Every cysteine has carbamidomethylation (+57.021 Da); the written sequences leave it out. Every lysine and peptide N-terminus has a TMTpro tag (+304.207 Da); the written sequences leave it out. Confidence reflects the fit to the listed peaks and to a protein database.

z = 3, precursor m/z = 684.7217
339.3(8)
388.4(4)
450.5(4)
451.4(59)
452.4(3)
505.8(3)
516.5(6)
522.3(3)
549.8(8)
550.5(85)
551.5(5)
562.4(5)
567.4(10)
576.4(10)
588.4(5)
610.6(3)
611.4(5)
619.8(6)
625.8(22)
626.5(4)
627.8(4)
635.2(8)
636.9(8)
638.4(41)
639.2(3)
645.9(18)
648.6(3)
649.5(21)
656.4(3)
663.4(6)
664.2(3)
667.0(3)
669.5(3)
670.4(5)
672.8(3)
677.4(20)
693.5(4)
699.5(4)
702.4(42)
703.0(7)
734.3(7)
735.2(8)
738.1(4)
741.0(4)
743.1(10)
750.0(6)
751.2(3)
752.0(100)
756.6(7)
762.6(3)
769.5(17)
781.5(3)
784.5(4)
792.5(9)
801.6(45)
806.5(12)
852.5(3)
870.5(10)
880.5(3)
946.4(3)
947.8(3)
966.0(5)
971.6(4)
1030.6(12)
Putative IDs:
1. SYTLTTGM(ox)DLVVK (confident, 99%)
Modifications: oxidation on M8
Calculated mass: 2051.1470 Da
Precursor mass error: -1.8 ppm
Backbone bonds with an ion: 9 of 12
Protein match: Intraflagellar transport protein 27 homolog (IFT27, Q9BW83)
Taxon: Homo sapiens
Precursor neutral mass: 2051.143 Da
Stretches of unproven order: S1-T3, G7-M8
Fragment assignments:
y1+: 451.4
y2+: 550.5
y3+: 649.5
y4+: 762.6
b3+: 656.4
b4+: 769.5
b5+: 870.5
b6+: 971.6
b8++: 588.4
b9++: 645.9
b10++: 702.4
b11++: 752.0
b12++: 801.6
b3-H2O+: 638.4
b5-H2O+: 852.5
b11-H2O++: 743.1
b12-H2O++: 792.5
y1+ iso1: 452.4
y2+ iso1: 551.5
b3-H2O+ iso1: 639.2

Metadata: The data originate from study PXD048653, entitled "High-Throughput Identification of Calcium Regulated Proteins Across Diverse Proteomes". Source organism: Homo sapiens. The sample: strain: HEK293T; material: cell lysate, soluble fraction after heating; treatment: thermal gradient 42-62 °C (PISA); fraction: 2. Digestion: trypsin. Note that the data were acquired on Orbitrap Eclipse with CID fragmentation. Fragments were measured at unit resolution, so match them within 0.5 m/z.